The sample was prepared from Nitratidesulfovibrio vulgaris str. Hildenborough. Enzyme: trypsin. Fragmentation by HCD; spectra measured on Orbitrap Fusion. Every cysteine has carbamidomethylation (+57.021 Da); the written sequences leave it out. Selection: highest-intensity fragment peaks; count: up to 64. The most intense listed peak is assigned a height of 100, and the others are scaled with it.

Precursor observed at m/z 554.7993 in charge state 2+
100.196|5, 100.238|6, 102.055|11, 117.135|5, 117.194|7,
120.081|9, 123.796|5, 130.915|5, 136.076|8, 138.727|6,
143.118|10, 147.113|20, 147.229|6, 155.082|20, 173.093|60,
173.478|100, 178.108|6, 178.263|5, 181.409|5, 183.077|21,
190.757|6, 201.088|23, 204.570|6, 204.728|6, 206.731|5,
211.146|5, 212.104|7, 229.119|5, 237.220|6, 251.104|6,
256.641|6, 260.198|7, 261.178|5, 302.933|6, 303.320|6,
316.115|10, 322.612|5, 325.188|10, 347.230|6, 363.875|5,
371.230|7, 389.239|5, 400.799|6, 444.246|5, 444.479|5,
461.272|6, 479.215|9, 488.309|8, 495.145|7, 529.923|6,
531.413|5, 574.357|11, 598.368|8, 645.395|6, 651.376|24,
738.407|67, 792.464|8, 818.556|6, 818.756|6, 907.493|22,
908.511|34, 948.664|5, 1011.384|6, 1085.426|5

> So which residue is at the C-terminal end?
Lysine (K).

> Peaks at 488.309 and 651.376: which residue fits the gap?
gap=163.067; residue=tyrosine (Y); residue mass=163.063

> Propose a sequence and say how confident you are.
EAGLSYVELK, 99%

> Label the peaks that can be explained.
147.113 → y1 +K
260.198 → y2 +L
389.239 → y3 +E
488.309 → y4 +V
651.376 → y5 +Y
738.407 → y6 +S
908.511 → y8 +GL
201.088 → b2 +EA
371.230 → y3-H2O
183.077 → b2-H2O
102.055 → a1
173.093 → a2
479.215 → int SYVE
136.076 → immonium Y
Probably co-isolated: AEDFALNSLK, charge 2, m/z 554.29; its peaks: b3 316.115, y3 347.230, y4 461.272, y5 574.357, y6 645.395, y7 792.464, y8 907.493